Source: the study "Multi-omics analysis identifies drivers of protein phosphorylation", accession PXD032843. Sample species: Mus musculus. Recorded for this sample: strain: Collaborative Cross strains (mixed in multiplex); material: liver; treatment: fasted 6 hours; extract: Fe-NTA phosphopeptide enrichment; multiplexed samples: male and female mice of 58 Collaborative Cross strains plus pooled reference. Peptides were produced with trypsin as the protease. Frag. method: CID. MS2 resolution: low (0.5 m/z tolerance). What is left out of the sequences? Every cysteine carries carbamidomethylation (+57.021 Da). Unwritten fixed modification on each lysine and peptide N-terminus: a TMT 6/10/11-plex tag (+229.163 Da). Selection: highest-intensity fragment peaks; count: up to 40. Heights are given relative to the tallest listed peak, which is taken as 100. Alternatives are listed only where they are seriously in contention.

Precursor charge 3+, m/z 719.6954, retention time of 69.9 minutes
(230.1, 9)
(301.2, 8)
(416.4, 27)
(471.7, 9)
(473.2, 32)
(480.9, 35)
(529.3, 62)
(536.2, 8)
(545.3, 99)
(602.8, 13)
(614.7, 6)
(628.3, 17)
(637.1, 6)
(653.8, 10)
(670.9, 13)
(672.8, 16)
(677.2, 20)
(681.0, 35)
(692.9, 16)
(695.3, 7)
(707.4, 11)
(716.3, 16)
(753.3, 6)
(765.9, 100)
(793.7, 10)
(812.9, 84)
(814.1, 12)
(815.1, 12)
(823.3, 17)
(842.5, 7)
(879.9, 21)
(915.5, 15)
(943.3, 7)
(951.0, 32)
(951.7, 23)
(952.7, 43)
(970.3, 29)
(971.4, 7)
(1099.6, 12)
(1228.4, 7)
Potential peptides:
1) ALDVSAS(+79.97)DEEMARPK	fairly high, 90%
2) ALDVS(+79.97)ASDEEMARPK	very low, 5%
Mods: phosphorylation on S7; Formula: C82[13C]8H152N21[15N]2O33PS; Precursor mass error: +2.5 ppm; Matched intensity: 54%; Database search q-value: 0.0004; Organism: Mus musculus; Measured neutral mass: 2156.064 Da; Residues the ladder does not order: L2-D3, S5-S7, M11-R13, P14-K15
Matched peaks for the leading candidate:
b1 301.2
y5++ 416.4
y2 473.2
y6++ 480.9
b3 529.3
y7-H2O++ 536.2
y7++ 545.3
y8++ 602.8
b10-H3PO4++ 614.7
b4 628.3
y9-H3PO4++ 637.1
y10-H3PO4++ 672.8
y9-H2O++ 677.2
y11-H3PO4++ or b12-H3PO4++ 716.3
b13-H3PO4++ 793.7
y12++ 815.1
y13-H3PO4++ 823.3
b14-H3PO4++ 842.5
y14-H3PO4++ 879.9
y6-NH3 943.3
b8-H3PO4 970.3
b8-H3PO4 isotope 971.4
b9-H3PO4 1099.6
b10-H3PO4 1228.4